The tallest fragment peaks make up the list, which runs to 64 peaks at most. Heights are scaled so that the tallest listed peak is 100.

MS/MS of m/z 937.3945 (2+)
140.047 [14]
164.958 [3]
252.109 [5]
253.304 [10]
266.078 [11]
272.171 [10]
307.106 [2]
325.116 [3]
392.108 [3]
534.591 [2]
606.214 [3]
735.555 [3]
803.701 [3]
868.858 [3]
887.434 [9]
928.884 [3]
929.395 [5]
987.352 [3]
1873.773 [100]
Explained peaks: 272.171 (y2 +PR) | 887.434 (y8) | 868.858 (y15(2+)) | 252.109 (b2 +HN) | 606.214 (b5 +C[Carbamidomethyl]GH) | 987.352 (b8 +HED) | 928.884 (p-NH3(2+)) | 1873.773 (p)
Candidate peptides:
1. HNC[Carbamidomethyl]GHHEDAGVVC[Carbamidomethyl]EPR: 0.90
Modified residues: carbamidomethylation on C3 and carbamidomethylation on C13
Chemical formula: C74H112N28O26S2
Mass error: +0.0 ppm
Share of listed intensity explained: 70%
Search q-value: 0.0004
Order not fixed by the main ion series: C3-H5, H6-D8, A9-E14, P15-R16

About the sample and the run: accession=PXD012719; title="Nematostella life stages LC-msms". Sample species: Nematostella vectensis. Proteins were cut into peptides with trypsin. Source instrument: Q Exactive. Note that fragments of known charge are reported as if singly charged.